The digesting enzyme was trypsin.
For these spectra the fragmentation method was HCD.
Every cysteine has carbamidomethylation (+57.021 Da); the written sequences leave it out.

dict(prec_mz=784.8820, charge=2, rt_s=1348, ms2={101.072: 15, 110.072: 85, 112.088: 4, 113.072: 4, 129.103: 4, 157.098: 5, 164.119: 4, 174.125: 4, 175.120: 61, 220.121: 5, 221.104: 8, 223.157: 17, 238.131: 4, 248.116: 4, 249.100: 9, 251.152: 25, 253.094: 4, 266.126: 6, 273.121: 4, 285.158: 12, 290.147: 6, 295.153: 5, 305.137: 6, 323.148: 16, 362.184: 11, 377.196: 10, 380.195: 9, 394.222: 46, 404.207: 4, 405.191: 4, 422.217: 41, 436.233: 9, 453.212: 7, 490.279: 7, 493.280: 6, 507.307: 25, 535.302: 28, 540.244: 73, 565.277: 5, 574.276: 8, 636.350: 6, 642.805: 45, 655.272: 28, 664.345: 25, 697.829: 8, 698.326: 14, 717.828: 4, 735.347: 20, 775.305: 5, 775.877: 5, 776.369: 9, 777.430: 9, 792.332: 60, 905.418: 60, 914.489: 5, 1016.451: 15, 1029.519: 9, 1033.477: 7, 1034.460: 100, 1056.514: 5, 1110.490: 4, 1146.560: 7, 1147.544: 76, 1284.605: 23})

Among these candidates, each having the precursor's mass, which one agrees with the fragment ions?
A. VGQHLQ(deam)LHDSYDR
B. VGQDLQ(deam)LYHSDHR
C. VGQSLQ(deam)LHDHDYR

(A)
The counts of b and y ions that match are 22 for A, 7 for B and 8 for C.

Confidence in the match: near certain
What each peak is: 101.07 immonium Q | 110.07 immonium H | 112.09 immonium R-NH3 | 129.10 a2 | 157.10 b2 | 175.12 y1 | 223.16 int HL-CO | 238.13 int QH-CO | 251.15 int HL | 253.09 int HD | 266.13 int QH | 273.12 y2-NH3 | 285.16 b3 | 290.15 y2 | 323.15 int GQH | 380.20 int HLQ(deam) | 394.22 a4 | 404.21 b4-H2O | 405.19 b4-NH3 | 422.22 b4 | 436.23 int GQHL | 453.21 y3 | 493.28 int HLQ(deam)L | 507.31 a5 | 535.30 b5 | 540.24 y4 | 574.28 y9^2 | 636.35 a6 | 642.81 y10^2 | 655.27 y5 | 664.35 b6 | 697.83 b12^2 | 698.33 y11-NH3^2 | 735.35 y12^2 | 775.31 y6-NH3 | 775.88 parent-H2O^2 | 776.37 parent-NH3^2 | 777.43 b7 | 792.33 y6 | 905.42 y7 | 914.49 b8 | 1016.45 y8-H2O | 1029.52 b9 | 1034.46 y8 | 1147.54 y9 | 1284.61 y10